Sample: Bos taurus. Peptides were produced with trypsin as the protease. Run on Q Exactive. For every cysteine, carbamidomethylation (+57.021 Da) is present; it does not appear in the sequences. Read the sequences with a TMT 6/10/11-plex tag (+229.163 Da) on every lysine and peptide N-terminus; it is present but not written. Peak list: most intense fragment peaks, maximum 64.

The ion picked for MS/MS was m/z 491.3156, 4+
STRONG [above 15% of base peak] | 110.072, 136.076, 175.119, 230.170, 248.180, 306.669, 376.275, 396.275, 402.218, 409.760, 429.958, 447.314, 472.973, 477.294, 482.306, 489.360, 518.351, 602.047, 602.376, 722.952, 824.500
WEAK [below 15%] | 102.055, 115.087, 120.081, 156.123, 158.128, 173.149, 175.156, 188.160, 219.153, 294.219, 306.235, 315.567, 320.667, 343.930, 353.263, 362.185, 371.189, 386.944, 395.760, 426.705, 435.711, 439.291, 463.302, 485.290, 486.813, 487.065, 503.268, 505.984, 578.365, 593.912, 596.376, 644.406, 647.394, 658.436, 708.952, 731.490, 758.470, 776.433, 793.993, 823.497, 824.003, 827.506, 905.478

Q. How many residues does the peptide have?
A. 9 residues long.

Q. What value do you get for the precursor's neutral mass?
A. First m/z − 1.00728, then × 4: 1961.233 Da.

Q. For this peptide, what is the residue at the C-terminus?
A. Residue: lysine (K).

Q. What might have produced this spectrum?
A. {"KKIEEEAAK": "99%"}

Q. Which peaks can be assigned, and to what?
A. 376.28 is y1, 447.31 is y2, 518.35 is y3, 647.39 is y4, 776.43 is y5, 905.48 is y6, 294.22 is b1++, 315.57 is b2+++, 353.26 is b3+++, 593.91 is b4++, 396.28 is b4+++, 658.44 is b5++, 439.29 is b5+++, 722.95 is b6++, 482.31 is b6+++, 758.47 is b7++, 505.98 is b7+++, 793.99 is b8++, 486.81 is precursor-H2O++++, 487.07 is precursor-NH3++++, 102.06 is imm. E, 230.17 is intact tag

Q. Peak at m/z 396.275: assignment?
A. m/z: 396.275 | Ion: b4+++ | Description: the first 4 residues (KKIE), charge 3+

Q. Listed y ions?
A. y1, y2, y3, y4, y5 and y6.

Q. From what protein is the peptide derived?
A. Complement C5a anaphylatoxin (C5, P12082), residues 4 to 12; number of other genes with the same peptide: 1.

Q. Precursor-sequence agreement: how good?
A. The calculated m/z is 491.3156, so the error is 0.0 ppm.